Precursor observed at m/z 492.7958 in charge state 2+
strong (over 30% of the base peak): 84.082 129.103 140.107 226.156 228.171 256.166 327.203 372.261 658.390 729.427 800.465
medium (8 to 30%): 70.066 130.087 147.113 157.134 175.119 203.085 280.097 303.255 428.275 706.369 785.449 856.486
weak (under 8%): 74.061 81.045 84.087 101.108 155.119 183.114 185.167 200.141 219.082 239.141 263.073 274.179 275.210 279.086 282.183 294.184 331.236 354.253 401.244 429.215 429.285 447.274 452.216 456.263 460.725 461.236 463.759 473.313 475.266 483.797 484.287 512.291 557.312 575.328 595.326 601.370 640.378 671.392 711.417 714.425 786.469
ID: K[Propionyl]AAGGATPKK, good, 90%
Molecular formula: C43H77N13O13 | Monoisotopic mass: 983.5764 Da | Precursor mass error: +0.7 ppm | Backbone bonds with an ion: 8 of 9 | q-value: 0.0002 | Protein: Histone H1.2 (H1-2, P16403) | Residues: 140-149 | Organism: Homo sapiens | Measured neutral mass: 983.577 Da | Order not fixed by the main ion series: G5-A6
Interpreted peaks: 70.066 (Imm-P); 74.061 (Imm-T); 84.082 (Imm-K-NH3); 101.108 (Imm-K); 129.103 (y1-H2O); 130.087 (y1-NH3); 147.113 (y1); 157.134 (a1); 226.156 (internal PK); 228.171 (a2); 239.141 (b2-NH3); 256.166 (b2); 275.210 (y2); 327.203 (b3); 354.253 (y3-H2O); 372.261 (y3); 473.313 (y4); 483.797 (prec-H2O++); 484.287 (prec-NH3++); 595.326 (b7-H2O); 601.370 (y6); 640.378 (y7-H2O); 658.390 (y7); 711.417 (y8-H2O); 729.427 (y8); 800.465 (y9)

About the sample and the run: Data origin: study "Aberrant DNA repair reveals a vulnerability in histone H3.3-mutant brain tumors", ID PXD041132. The sample comes from Homo sapiens. Sample conditions: strain: U2OS; material: cells (histone gel bands from total extract). Proteins were digested with trypsin. Instrument = Q Exactive HF; fragmentation = HCD.